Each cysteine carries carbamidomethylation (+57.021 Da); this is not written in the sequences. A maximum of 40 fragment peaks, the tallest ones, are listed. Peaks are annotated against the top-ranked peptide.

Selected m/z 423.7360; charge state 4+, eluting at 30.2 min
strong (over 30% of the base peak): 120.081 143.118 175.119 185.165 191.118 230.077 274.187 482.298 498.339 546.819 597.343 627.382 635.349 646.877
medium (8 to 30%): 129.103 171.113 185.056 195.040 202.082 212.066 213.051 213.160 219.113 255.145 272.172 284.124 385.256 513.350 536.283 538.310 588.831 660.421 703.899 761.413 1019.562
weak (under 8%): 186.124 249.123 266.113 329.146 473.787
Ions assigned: 175.119: y1, 513.350: y4, 660.421: y5, 482.298: y7 2+, 546.819: y8 2+, 597.343: y9 2+, 646.877: y10 2+, 703.899: y11 2+, 761.413: y12 2+, 171.113: b2, 473.787: y7-NH3 2+, 538.310: y8-NH3 2+, 588.831: y9-NH3 2+, 143.118: a2, 202.082: int(DN-CO), 230.077: int(DN), 329.146: int(VDN), 120.081: Imm-F
Peptide call: AVDNVTEFRFPIKR 0.99
PTMs: none
Elemental formula: C77H122N22O21
Precursor mass error: -0.4 ppm
Bond coverage: 9 of 13
Organism: Echinococcus multilocularis
Precursor neutral mass: 1690.915 Da
Stretches of unproven order: A1-V2, F8-R9, P11-K13

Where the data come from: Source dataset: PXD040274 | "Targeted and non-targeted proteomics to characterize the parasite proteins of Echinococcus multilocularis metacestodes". Organism of origin: Echinococcus multilocularis. Sample details: material: metacestode vesicle tissue; method: nanoLC C18, Q Exactive, data-dependent label-free. Proteins were subjected to digestion with trypsin. Tandem mass spectra were obtained by HCD.